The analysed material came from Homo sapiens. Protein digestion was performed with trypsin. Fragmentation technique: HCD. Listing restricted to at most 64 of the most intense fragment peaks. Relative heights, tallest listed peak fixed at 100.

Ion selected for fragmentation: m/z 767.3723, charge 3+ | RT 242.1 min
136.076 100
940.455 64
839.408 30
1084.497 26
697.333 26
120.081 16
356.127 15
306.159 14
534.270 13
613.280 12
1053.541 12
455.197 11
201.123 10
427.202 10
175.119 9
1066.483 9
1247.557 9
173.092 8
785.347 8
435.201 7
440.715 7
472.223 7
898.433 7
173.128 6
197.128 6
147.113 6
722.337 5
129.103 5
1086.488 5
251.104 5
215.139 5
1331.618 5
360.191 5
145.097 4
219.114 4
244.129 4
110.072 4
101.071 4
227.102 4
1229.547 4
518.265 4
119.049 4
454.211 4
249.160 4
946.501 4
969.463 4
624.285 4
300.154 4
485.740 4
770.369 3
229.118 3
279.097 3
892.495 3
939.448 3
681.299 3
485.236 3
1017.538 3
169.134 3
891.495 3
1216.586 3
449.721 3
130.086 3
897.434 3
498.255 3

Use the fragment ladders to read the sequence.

A neutral mass of 2299.095 Da follows from the precursor at m/z 767.3723 with charge 3+.

y series (read from the C-terminus; start 19.018, water plus a proton):
y1 175.119: +156.101 = R
y2 306.159: +131.040 = M
y3 435.201: +129.042 = E
y4 534.270: +99.069 = V
y5 697.333: +163.063 = Y
y7 839.408: +142.075 = a gap consistent with A + A
y8 940.455: +101.047 = T
y9 1053.541: +113.086 = L/I
y11 1331.618: +278.077 = a gap that could be D + Y, or M + M(+15.99)
Spacing between the final y ion and MH+: 968.48 = an unread stretch

Start at 1.007 (a proton) and follow the b series from the N-terminus:
b ion 472.223: +471.216 = an unread stretch
b ion 785.347: +313.124 = an unread stretch
b ion 898.433: +113.086 = L/I
b ion 969.463: +71.030 = A
b ion 1084.497: +115.034 = D
b ion 1247.557: +163.060 = Y

From these steps alone: <gap 471.216><gap 313.124>LADYLT<gap 142.075>YVEMR. L = Leu or Ile.

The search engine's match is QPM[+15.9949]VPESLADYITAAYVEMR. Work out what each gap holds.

QPM[+15.9949]V accounts for the 471.216 gap (calc. 471.215).
PES accounts for the 313.124 gap (calc. 313.127).
AA accounts for the 142.075 gap (calc. 142.074).
Whole peptide: calculated 2299.086 Da, measured 2299.095.

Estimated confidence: near certain
Explained peaks:
- 101.071: a1
- 136.076: Y immonium
- 145.097: internal TA-CO
- 169.134: internal VP-CO
- 173.092: internal TA
- 173.128: internal SL-CO
- 175.119: y1
- 197.128: internal VP
- 201.123: internal SL
- 215.139: internal IT
- 227.102: internal PE
- 229.118: internal VE
- 244.129: internal TAA
- 251.104: internal DY-CO
- 279.097: internal DY
- 300.154: internal LAD
- 306.159: y2
- 356.127: b3-NH3
- 435.201: y3
- 454.211: b4-H2O
- 455.197: b4-NH3
- 472.223: b4
- 498.255: internal PESLA
- 518.265: y9-H2O^2+
- 534.270: y4
- 613.280: internal PESLAD
- 697.333: y5
- 785.347: b7
- 839.408: y7
- 898.433: b8
- 940.455: y8
- 969.463: b9
- 1053.541: y9
- 1066.483: b10-H2O
- 1084.497: b10
- 1229.547: b11-H2O
- 1247.557: b11
- 1331.618: y11